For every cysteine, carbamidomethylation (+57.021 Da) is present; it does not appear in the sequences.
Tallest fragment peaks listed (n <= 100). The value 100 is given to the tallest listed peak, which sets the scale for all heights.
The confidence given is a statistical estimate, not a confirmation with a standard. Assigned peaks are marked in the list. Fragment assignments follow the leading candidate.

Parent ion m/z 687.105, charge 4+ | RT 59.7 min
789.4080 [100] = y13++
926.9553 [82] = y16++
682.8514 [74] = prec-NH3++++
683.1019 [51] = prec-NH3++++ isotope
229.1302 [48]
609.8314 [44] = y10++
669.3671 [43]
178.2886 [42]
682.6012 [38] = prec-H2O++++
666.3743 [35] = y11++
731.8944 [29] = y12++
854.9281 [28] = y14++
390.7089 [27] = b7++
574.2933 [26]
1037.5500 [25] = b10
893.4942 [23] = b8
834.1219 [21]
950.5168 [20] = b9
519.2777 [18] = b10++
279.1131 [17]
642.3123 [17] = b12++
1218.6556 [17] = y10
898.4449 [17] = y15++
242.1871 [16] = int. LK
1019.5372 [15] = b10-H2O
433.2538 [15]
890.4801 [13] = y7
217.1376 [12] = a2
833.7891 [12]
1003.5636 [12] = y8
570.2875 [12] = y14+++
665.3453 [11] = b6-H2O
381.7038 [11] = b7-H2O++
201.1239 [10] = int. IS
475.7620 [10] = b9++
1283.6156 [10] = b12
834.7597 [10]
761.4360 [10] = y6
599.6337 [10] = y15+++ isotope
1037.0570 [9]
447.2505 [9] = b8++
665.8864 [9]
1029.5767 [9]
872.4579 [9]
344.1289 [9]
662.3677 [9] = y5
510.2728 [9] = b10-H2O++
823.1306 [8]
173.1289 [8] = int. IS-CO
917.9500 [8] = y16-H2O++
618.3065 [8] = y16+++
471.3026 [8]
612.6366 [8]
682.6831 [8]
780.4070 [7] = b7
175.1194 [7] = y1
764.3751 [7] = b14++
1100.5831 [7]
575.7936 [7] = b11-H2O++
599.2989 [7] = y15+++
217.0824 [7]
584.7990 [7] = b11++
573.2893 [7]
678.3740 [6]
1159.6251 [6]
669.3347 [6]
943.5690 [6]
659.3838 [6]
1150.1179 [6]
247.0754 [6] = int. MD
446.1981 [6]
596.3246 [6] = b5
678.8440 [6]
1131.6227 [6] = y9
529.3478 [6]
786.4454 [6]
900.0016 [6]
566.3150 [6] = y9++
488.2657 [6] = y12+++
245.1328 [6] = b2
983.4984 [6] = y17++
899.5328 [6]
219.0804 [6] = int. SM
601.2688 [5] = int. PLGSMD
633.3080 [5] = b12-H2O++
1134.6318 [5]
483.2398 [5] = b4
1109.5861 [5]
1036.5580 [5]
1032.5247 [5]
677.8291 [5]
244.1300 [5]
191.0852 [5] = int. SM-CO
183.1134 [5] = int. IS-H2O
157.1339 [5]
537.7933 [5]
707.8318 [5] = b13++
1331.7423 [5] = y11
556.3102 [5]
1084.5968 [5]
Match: MITHISPLGSMDMLSQLEVDMLKR
Certainty: near certain
Explained intensity: 68% | Backbone bonds with an ion: 17 of 23 | Protein's organism: Escherichia coli | Measured neutral mass: 2744.391 Da | Order not fixed by the main ion series: M1-I2, T3-H4, S6-P7, D20-K23

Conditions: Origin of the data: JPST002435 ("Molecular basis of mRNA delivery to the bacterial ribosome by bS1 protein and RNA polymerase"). Sample origin: Escherichia coli. Experimental condition: fraction: peptide SEC fraction 6. The digest was prepared with trypsin. Instrument: Orbitrap Fusion Lumos; fragmentation: HCD.